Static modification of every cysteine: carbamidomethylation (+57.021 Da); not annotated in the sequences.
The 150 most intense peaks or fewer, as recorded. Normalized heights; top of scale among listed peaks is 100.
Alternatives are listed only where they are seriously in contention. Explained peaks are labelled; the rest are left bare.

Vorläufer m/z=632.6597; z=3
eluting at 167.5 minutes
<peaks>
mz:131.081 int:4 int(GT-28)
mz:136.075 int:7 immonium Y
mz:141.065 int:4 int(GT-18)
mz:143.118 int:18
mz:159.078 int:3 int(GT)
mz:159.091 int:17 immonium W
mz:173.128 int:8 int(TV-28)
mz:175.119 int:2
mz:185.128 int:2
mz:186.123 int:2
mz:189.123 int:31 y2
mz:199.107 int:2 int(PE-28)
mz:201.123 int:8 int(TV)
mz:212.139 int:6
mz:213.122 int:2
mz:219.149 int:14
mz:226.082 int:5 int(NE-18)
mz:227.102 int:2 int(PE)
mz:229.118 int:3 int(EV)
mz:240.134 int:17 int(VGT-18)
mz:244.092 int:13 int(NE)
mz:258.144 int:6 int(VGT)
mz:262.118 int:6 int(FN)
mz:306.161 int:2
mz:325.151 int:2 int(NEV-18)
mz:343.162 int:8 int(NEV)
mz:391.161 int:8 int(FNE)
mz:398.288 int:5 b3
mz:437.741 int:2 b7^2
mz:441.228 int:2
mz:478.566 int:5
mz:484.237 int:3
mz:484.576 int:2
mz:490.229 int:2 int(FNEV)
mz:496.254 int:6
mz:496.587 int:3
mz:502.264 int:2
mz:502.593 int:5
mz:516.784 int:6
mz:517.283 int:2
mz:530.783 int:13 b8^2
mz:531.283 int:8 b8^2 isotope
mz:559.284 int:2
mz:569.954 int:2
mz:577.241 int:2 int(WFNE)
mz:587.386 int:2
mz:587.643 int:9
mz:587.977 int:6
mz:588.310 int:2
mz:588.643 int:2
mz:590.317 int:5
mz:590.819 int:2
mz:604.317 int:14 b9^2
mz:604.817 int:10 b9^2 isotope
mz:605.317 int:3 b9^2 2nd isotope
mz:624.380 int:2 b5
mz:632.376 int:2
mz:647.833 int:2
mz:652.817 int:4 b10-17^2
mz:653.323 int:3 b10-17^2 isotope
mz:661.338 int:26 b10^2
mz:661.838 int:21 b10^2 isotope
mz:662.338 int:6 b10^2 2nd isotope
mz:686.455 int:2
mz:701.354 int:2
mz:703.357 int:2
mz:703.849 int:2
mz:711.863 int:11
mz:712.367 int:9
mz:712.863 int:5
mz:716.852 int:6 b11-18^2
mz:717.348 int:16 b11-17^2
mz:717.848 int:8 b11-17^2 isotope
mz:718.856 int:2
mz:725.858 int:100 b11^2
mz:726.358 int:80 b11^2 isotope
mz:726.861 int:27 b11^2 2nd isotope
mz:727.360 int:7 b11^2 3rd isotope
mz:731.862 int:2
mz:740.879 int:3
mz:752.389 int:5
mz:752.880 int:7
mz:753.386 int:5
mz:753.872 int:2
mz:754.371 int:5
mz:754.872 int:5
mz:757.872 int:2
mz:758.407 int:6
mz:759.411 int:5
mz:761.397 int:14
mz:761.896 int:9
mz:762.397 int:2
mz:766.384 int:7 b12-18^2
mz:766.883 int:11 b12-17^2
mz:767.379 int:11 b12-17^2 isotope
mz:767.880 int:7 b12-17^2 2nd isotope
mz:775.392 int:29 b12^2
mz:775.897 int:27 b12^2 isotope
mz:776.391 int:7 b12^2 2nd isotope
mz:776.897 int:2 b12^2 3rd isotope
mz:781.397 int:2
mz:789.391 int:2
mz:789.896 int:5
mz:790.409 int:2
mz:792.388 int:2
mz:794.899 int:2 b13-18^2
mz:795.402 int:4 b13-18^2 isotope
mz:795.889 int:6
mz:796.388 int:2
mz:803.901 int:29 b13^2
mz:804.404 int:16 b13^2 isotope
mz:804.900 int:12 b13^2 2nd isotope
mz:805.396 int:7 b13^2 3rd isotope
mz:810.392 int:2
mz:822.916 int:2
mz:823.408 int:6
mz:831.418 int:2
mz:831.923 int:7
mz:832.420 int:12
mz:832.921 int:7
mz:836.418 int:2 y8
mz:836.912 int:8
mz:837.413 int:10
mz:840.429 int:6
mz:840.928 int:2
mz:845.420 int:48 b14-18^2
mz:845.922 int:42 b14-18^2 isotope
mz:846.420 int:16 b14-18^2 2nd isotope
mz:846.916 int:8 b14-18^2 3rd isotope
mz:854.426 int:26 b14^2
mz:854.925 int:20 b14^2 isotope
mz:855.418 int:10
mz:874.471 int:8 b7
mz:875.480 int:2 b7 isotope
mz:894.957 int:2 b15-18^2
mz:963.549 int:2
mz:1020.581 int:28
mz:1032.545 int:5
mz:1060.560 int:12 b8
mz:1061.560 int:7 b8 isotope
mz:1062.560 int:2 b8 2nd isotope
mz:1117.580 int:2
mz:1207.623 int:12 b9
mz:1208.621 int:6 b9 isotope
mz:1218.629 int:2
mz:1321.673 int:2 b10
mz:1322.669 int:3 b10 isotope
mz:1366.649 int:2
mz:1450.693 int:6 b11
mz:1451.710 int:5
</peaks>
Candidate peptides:
- IKRPESYWFNEVGTVA, 99%
Modified residues: none; Molecular formula: C88H130N22O25; Calculated mass: 1894.9577 Da; Backbone bonds with an ion: 10 of 15; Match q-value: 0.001; Observed mass: 1894.957 Da; Termini: one end was not made by the enzyme; Order not shown by the fragments: I1-R3, P4-E5, S6-Y7, V15-A16

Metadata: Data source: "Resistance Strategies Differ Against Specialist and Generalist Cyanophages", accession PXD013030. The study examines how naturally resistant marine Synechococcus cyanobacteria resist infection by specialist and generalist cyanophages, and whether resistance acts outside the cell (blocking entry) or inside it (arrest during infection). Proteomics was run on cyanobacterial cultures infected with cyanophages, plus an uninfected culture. Experimental condition: organism: Synechococcus; treatment: uninfected. Cleavage enzyme: trypsin. The fragmentation method was HCD, and the measurements were made on Q Exactive.